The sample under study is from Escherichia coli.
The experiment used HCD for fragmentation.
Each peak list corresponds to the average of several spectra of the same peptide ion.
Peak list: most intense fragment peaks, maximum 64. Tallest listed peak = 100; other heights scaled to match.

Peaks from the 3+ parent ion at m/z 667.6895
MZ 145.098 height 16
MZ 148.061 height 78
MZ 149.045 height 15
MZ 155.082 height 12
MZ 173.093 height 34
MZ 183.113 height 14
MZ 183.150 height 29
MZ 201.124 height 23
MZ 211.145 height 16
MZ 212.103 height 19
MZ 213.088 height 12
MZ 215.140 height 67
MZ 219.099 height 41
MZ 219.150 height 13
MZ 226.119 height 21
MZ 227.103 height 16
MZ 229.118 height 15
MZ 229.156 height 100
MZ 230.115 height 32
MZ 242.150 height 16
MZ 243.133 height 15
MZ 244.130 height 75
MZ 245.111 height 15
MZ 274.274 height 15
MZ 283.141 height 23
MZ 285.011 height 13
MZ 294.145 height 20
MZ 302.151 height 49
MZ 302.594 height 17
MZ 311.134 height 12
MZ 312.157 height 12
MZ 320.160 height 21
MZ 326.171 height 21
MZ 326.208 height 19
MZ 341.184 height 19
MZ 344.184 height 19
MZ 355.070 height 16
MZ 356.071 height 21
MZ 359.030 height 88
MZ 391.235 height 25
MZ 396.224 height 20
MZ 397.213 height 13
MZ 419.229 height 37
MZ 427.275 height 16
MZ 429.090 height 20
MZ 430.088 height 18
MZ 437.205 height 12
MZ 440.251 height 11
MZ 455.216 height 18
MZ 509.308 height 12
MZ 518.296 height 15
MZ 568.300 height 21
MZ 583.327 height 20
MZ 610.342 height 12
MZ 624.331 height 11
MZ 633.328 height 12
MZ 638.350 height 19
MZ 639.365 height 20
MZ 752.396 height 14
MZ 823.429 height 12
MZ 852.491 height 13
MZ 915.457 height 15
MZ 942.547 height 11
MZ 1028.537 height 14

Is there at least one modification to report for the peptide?
No reportable modification.

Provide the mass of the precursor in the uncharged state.
Evaluating 3 × (m/z − 1.00728) gives 2000.047 Da.

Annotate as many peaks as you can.
148.061: y1 +E, 219.099: y2 +A, 173.093: b2 +AT, 320.160: b3 +F, 419.229: b4 +V, 518.296: b5 +V, 633.328: b6 +D, 915.457: b9 +PQG, 1028.537: b10 +I, 155.082: b2-H2O, 302.151: b3-H2O, 145.098: a2, 391.235: a4, 283.141: PQG internal, 312.157: VDP internal, 396.224: PQGI internal, 509.308: PQGII internal

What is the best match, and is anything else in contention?
ATFVVDPQGIIQAIEVTAE (prob. 0.98)

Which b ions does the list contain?
b2, b3, b4, b5, b6, b9 and b10.

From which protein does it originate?
Alkyl hydroperoxide reductase C (ahpC, P0AE08), residues 121 to 139.

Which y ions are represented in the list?
y1 and y2.

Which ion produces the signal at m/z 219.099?
The ion y2 gives the peak at m/z 219.099; it corresponds to the last 2 residues (AE), charge 1+.